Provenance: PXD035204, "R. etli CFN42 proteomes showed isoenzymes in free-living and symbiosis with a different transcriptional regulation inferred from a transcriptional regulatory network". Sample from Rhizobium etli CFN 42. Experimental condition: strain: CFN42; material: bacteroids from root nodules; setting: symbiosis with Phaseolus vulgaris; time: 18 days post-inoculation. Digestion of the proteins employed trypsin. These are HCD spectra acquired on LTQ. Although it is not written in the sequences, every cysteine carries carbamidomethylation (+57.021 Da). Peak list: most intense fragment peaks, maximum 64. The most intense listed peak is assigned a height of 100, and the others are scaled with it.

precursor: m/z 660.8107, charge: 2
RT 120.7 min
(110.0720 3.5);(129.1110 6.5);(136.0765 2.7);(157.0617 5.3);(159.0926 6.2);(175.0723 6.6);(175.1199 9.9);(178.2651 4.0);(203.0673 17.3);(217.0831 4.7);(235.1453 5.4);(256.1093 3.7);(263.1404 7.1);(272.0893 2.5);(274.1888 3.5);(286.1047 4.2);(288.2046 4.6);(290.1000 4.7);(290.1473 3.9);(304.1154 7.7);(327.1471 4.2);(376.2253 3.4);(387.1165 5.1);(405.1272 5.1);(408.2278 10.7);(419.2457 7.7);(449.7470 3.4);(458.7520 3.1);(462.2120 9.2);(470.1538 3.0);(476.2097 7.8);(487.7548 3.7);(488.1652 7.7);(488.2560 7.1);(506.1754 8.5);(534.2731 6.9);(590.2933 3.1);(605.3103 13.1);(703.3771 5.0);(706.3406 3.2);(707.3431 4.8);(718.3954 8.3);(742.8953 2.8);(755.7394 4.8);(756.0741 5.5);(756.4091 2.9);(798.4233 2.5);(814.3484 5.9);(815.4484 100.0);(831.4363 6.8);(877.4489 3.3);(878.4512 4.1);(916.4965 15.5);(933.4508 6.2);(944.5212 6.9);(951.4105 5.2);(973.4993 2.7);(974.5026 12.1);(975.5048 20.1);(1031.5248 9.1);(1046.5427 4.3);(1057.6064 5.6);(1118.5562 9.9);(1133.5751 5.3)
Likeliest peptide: SDSDTPLADMIR
ID confidence: 50%
Runners-up: SDSDTPIADMIR - 50%
These differ only by I and L, which have the same mass.
Ion assignments (first sequence): {"a(2)": 175.0723, "y(1)": 175.1199, "b(2)": 203.0673, "int DT": 217.0831, "b(3)-H2O": 272.0893, "int SDT-H2O": 286.1047, "y(2)": 288.2046, "b(3)": 290.1000, "int SDT": 304.1154, "b(4)-H2O": 387.1165, "b(4)": 405.1272, "y(7)++": 408.2278, "y(3)": 419.2457, "y(8)-H2O++": 449.7470, "y(8)++": 458.7520, "b(5)-H2O": 488.1652, "b(5)": 506.1754, "y(4)": 534.2731, "y(5)": 605.3103, "y(6)": 718.3954, "y(7)-NH3": 798.4233, "y(7)": 815.4484, "y(8)": 916.4965, "y(9)": 1031.5248, "y(10)": 1118.5562}
Another precursor seems to contribute: VYLLQLETGQR (2+), giving b(2) 263.1404, b(3) 376.2253, y(5) 590.2933, y(6) 703.3771, y(7) 831.4363, y(8) 944.5212, y(9) 1057.6064